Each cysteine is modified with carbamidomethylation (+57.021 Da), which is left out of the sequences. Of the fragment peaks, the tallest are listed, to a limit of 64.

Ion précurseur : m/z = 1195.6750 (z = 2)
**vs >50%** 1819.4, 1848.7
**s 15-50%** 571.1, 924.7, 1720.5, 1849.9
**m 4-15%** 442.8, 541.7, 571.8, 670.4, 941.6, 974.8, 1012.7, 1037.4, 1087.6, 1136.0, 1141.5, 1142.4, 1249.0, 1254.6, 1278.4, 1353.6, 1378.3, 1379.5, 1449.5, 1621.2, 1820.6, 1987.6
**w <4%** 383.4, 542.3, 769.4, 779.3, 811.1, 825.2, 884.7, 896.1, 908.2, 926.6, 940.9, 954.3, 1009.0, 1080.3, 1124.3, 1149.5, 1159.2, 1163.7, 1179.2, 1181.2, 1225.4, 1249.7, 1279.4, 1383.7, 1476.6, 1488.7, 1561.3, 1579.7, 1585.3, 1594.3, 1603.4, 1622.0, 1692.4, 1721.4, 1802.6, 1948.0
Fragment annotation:
mz,ion
1848.7,y_18
571.1,y_5
1720.5,b_17
924.7,y_18^2+
1849.9,y_18 13C
1449.5,b_14 or y_14-NH3
670.4,y_6
1012.7,y_10
1254.6,y_12
941.6,y_9
1037.4,b_10
1141.5,y_11
1353.6,y_13
1087.6,y_21^2+
1142.4,y_11 13C
1579.7,y_15
1249.7,b_12
1721.4,b_17 13C
542.3,b_5
1948.0,y_19
1488.7,b_15-H2O
769.4,y_7
Putative peptide: SELLVPGDIIVLEAGDVVPADIR - 99%
Formula: C107H180N26O35
Monoisotopic mass: 2389.3104 Da
Precursor error: +10.5 ppm
Share of listed intensity explained: 56%
Bonds covered: 12 of 22
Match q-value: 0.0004
Protein's organism: Trichococcus patagoniensis
Residues the ladder does not order: S1-E2, P6-D8, G15-D16, P19-R23

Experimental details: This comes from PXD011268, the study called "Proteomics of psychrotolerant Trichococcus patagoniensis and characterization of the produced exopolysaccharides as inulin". Sample from Trichococcus patagoniensis. Conditions of this sample: strain: DSM 18806T; material: cells; treatment: growth at 0 °C; extract: French press lysate, in-gel tryptic digest; fraction: gel slice b. The protease used was trypsin. Spectra were recorded on LTQ Orbitrap using CID fragmentation. Fragments were measured at unit resolution, so match them within 0.5 m/z.